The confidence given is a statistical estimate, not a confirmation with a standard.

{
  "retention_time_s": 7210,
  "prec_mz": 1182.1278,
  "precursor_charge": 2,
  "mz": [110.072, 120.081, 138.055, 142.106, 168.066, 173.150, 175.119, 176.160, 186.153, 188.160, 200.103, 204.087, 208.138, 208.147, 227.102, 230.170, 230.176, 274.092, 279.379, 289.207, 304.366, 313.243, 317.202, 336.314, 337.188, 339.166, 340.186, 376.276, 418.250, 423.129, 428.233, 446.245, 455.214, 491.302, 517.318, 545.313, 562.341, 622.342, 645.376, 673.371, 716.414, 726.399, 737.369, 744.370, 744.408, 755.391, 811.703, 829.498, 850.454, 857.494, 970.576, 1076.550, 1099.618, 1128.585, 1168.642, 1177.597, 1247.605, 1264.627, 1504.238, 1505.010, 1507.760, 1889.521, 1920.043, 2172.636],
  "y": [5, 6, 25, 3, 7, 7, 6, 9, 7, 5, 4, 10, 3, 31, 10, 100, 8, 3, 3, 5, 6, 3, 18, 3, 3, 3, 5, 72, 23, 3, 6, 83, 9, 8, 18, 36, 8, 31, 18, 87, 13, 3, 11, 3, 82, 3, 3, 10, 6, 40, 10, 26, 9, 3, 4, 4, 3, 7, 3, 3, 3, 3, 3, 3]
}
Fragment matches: {"376.276": "y1 +K[+229.1629]", "491.302": "y2 +D", "622.342": "y3 +M", "737.369": "y4 +D", "850.454": "y5 +L", "1076.550": "y7 +PE", "1177.597": "y8 +T", "1264.627": "y9 +S", "317.202": "b1 +[+229.1629]-S", "446.245": "b2 +E", "545.313": "b3 +V", "673.371": "b4 +Q", "744.408": "b5 +A", "857.494": "b6 +I", "970.576": "b7 +I", "1099.618": "b8 +E", "1247.605": "y9-17", "428.233": "b2-18", "726.399": "b5-18", "1168.642": "b9-18", "289.207": "a1", "418.250": "a2", "517.318": "a3", "645.376": "a4", "716.414": "a5", "829.498": "a6", "200.103": "internal-QA", "227.102": "internal-PE", "340.186": "internal-PEL", "455.214": "internal-PELD", "230.170": "intact tag"}
Hits: {"[+229.1629]-SEVQAIIESTPELDMDK[+229.1629]": "firm"}
PTMs: a TMT 6/10/11-plex tag on the N-terminus and a TMT 6/10/11-plex tag on K17
Calculated mass: 2362.2343 Da
Matched intensity: 79%
Backbone bonds with an ion: 15 of 16
Protein: C-Jun-amino-terminal kinase-interacting protein 4 (SPAG9, O60271)
Protein's organism: Homo sapiens
Order taken from the database: P11-E12

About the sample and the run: The sample was obtained from Homo sapiens. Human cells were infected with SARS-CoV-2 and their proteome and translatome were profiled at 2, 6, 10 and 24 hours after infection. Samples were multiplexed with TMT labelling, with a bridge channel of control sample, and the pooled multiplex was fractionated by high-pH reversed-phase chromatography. Conditions of this sample: run type: fraction series; material: cells; fraction: 3. The proteins were cleaved with trypsin. Fragmentation by HCD; spectra measured on Q Exactive HF.